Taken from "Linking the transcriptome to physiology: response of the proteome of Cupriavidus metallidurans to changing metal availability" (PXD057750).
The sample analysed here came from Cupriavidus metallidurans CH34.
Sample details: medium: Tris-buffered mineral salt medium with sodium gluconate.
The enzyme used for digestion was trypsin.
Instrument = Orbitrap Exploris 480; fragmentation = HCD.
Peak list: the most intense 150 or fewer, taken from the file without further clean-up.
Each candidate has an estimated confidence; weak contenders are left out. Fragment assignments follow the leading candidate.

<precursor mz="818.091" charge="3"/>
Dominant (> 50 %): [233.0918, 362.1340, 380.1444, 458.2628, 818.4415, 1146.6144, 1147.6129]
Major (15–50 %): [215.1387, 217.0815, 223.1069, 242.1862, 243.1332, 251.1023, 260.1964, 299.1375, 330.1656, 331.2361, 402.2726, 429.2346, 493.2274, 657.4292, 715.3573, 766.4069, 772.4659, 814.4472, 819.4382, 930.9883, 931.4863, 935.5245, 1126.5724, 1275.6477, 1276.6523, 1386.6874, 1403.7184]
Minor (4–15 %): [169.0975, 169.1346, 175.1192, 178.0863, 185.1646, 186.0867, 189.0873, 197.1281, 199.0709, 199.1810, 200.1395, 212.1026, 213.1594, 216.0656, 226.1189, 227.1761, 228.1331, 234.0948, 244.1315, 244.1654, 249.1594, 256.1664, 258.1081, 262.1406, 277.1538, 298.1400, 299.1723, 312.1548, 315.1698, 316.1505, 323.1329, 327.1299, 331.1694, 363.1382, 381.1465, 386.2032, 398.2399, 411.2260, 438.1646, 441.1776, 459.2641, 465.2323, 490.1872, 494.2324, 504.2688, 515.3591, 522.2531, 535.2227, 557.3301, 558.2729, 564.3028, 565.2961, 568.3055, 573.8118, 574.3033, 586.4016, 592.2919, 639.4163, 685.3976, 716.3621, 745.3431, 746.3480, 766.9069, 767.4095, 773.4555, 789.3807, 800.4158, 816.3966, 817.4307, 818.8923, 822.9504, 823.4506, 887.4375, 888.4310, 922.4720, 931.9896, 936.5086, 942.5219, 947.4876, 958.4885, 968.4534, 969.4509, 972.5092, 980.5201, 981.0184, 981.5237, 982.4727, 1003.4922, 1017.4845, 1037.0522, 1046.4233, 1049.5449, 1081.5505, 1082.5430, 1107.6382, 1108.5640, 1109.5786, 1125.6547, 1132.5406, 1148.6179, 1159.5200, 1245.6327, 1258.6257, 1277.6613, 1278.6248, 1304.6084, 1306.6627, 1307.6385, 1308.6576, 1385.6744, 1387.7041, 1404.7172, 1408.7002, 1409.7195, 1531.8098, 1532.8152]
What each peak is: 260.1964 [y2], 331.2361 [y3], 402.2726 [y4], 515.3591 [y5], 586.4016 [y6], 657.4292 [y7], 772.4659 [y8], 935.5245 [y9], 1146.6144 [y11], 573.8118 [y11++], 1275.6477 [y12], 1531.8098 [y14], 766.4069 [y14++], 822.9504 [y15++], 930.9883 [y17++], 980.5201 [y18++], 1037.0522 [y19++], 251.1023 [b2], 380.1444 [b3], 493.2274 [b4], 592.2919 [b5], 1049.5449 [b9], 1306.6627 [b11], 1403.7184 [b12], 242.1862 [y2-H2O], 565.2961 [y11-NH3++], 1258.6257 [y12-NH3], 814.4472 [y15-NH3++], 922.4720 [y17-NH3++], 233.0918 [b2-H2O], 362.1340 [b3-H2O], 1385.6744 [b12-H2O], 1386.6874 [b12-NH3], 1017.4845 [b18-NH3++], 223.1069 [a2], 465.2323 [a4], 564.3028 [a5], 185.1646 [internal LV-CO], 189.0873 [internal SE-CO], 199.0709 [internal SE-H2O], 212.1026 [internal PN], 213.1594 [internal LV], 215.1387 [internal EL-CO], 217.0815 [internal SE], 243.1332 [internal EL], 256.1664 [internal AAL], 258.1081 [internal QE], 298.1400 [internal VSE-H2O], 312.1548 [internal SEL-H2O], 316.1505 [internal VSE], 330.1656 [internal SEL], 386.2032 [internal KQE], 429.2346 [internal SELV], 458.2628 [internal SEIK], 234.0948 [b2-H2O M+1], 331.1694 [internal SEL M+1], 363.1382 [b3-H2O M+1], 381.1465 [b3 M+1], 459.2641 [internal SEIK M+1], 494.2324 [b4 M+1], 766.9069 [y14++ M+1], 767.4095 [y14++ M+2], 823.4506 [y15++ M+1], 931.4863 [y17++ M+1], 931.9896 [y17++ M+2], 981.0184 [y18++ M+1], 981.5237 [y18++ M+2], 1147.6129 [y11 M+1], 1148.6179 [y11 M+2], 1276.6523 [y12 M+1], 1277.6613 [y12 M+2], 1404.7172 [b12 M+1], 1532.8152 [y14 M+1]
Best candidate: YSELVSEIKQEPNYDAALAALK - firm, 99%
Modified residues: none
Elemental formula: C110H174N26O37
From protein: Thiol peroxidase (tpx, Q1LIT6)
Position in protein: 145-166
Protein's organism: Cupriavidus metallidurans
Order not shown by the fragments: Y1-S2, S6-E7, L21-K22